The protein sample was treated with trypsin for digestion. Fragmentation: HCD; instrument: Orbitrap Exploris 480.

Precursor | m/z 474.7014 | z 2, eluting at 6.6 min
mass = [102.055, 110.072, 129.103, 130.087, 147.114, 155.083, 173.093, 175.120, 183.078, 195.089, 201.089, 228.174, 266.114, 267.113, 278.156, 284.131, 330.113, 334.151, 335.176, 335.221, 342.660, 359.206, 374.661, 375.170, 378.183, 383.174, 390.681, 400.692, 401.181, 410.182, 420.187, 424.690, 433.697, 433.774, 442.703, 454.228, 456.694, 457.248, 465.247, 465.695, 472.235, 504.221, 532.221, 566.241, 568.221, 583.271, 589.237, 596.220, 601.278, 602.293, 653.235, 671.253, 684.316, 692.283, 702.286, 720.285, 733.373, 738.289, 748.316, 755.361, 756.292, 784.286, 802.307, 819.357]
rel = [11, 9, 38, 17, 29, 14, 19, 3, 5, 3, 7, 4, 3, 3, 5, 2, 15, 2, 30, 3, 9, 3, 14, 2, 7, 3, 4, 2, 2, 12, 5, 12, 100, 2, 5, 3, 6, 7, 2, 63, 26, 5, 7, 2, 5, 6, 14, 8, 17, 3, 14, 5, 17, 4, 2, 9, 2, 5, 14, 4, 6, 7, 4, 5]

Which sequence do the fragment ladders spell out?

Precursor m/z 474.7014, charge 2+, neutral mass 947.388 Da.

y series, read from the C-terminus, beginning at water plus a proton (19.018):
y1 147.114: +128.096 = K
y2 278.156: +131.042 = M
y3 335.176: +57.020 = G
y4 472.235: +137.059 = H
y5 601.278: +129.043 = E
y6 748.316: +147.038 = M(+15.99)
y7 819.357: +71.041 = A
How far from the last y ion to MH+? 129.04 = E

b series | from N-terminus | start H+ (1.007):
b2 201.089: +200.082 = a gap (could be A + E, or C + P, in either order)
b ion 671.253: +470.164 = a gap (residues unknown)
The whole peptide (MH+ - H2O) lies 259.13 above the last b ion, matching a gap (could be K + M, in either order)

EAM(+15.99)EHGMK, calculated mass 947.384 Da, is the peptide that was matched.

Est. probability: 0.99
Annotation: {"102.055": "a1+", "110.072": "H immonium", "129.103": "y1-H2O+", "130.087": "y1-NH3+", "147.114": "y1+", "173.093": "a2+", "183.078": "b2-H2O+", "195.089": "internal-HG", "201.089": "b2+", "278.156": "y2+", "330.113": "b3-H2O+", "335.176": "y3+", "342.660": "y6-CH4SO++", "374.661": "y6++", "378.183": "y7-CH4SO++", "401.181": "y7-H2O++", "410.182": "y7++", "442.703": "prec-CH4SO++", "454.228": "y4-H2O+", "465.695": "prec-H2O++", "472.235": "y4+", "583.271": "y5-H2O+", "596.220": "b5-H2O+", "601.278": "y5+", "653.235": "b6-H2O+", "671.253": "b6+", "684.316": "y6-CH4SO+", "738.289": "b7-CH4SO+", "748.316": "y6+", "784.286": "b7-H2O+", "819.357": "y7+"}